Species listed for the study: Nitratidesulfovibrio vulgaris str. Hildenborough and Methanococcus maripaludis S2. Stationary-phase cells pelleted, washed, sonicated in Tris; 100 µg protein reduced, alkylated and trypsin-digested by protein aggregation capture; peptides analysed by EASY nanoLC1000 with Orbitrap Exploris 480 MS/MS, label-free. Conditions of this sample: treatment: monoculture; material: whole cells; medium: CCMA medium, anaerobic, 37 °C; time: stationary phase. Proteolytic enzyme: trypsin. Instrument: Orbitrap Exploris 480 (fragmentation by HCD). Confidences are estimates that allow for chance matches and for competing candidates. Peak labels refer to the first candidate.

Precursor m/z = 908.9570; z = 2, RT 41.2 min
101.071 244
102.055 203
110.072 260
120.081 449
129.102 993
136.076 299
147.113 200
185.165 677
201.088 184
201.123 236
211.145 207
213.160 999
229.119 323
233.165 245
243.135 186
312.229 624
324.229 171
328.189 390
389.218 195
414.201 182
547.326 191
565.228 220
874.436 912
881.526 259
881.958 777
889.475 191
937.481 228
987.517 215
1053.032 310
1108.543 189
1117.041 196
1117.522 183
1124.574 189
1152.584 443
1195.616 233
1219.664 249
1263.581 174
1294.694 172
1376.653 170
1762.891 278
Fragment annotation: y1 at 147.11, y11 at 1263.58, y12 at 1376.65, b2 at 229.12, b3 at 328.19, y1-18 at 129.10, a2 at 201.12, immonium E at 102.06
Top hit: DLVILDEEESIDELGK [high, 90%]
Molecular formula: C78H129N17O32; Calculated monoisotopic mass: 1815.8990 Da; Precursor error: +0.3 ppm; Explained intensity: 21%; Bond coverage: 5 of 15; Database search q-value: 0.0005; From protein: CBS domain Related protein (MMP0420, Q6M051); Protein positions: 61-76; Taxon: Methanococcus maripaludis; Observed mass: 1815.899 Da; Order not shown by the fragments: D1-L2, D6-G15